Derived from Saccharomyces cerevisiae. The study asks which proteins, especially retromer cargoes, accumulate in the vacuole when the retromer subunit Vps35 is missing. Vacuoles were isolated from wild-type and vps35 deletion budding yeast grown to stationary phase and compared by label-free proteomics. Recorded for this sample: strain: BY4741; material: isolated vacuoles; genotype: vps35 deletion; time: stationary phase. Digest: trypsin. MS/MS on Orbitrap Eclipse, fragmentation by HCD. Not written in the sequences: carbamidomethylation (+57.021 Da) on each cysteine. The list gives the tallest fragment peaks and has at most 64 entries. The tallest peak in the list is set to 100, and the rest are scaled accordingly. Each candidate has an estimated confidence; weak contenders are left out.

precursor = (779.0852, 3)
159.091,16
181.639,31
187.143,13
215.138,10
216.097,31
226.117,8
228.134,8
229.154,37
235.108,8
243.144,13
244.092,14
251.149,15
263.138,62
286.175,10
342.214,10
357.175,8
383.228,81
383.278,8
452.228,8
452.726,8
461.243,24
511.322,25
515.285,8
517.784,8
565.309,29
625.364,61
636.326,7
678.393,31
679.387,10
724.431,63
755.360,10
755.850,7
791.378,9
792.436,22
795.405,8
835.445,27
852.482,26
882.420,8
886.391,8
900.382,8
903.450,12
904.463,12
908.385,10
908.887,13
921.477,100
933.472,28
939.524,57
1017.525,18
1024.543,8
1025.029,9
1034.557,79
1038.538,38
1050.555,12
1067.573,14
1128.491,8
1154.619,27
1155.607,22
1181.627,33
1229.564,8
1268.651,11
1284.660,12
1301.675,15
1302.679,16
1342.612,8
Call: LHSNILNEIFSQSQVNKPGPL
Certainty: 99%
PTMs: none
Monoisotopic mass: 2334.2332 Da
Matched intensity: 69%
Bond coverage: 17 of 20
Protein: Protein MEH1 (MEH1, Q02205)
Measured neutral mass: 2334.234 Da
Residues the ladder does not order: L1-H2, S3-N4, P20-L21
Fragment matches: 216.097 = int. SQ, 228.134 = int. NI, 229.154 = y2, 235.108 = int. FS, 243.144 = int. NK, 244.092 = int. NE, 251.149 = b2, 286.175 = y3, 342.214 = int. VNK, 357.175 = int. LNE, 383.228 = y4, 452.228 = b4, 452.726 = b8-NH3++, 461.243 = b8++, 511.322 = y5, 517.784 = b9++, 565.309 = b5, 625.364 = y6, 678.393 = b6, 724.431 = y7, 792.436 = b7, 852.482 = y8, 904.463 = b8-NH3, 921.477 = b8, 939.524 = y9, 1017.525 = b9-NH3, 1034.557 = b9, 1050.555 = y10-NH3, 1067.573 = y10, 1154.619 = y11, 1181.627 = b10, 1268.651 = b11, 1284.660 = y12-NH3, 1301.675 = y12, 1302.679 = y12 13C